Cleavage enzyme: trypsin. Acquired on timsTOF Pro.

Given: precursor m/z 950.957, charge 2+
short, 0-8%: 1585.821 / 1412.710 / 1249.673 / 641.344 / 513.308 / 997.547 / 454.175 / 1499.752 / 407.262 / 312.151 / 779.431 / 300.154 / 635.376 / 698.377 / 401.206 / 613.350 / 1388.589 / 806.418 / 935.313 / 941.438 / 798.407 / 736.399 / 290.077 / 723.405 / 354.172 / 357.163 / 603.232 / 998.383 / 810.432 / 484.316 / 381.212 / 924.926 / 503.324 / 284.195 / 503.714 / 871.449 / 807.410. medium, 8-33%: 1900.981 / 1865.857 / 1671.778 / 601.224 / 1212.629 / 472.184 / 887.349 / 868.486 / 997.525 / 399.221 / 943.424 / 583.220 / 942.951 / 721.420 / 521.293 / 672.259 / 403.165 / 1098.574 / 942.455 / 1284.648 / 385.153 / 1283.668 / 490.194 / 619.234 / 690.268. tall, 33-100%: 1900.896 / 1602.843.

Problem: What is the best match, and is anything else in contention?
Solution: EC(+57.02)LSEANTQFSLNLFK - 0.99

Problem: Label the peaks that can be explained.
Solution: 290.08 b2 | 385.15 b3-18 | 403.17 b3 | 407.26 y3 | 472.18 b4-18 | 490.19 b4 | 601.22 b5-18 | 619.23 b5 | 672.26 b6-18 | 690.27 b6 | 721.42 y6 | 806.42 y14^2 | 868.49 y7 | 887.35 b8-18 | 1900.90 prec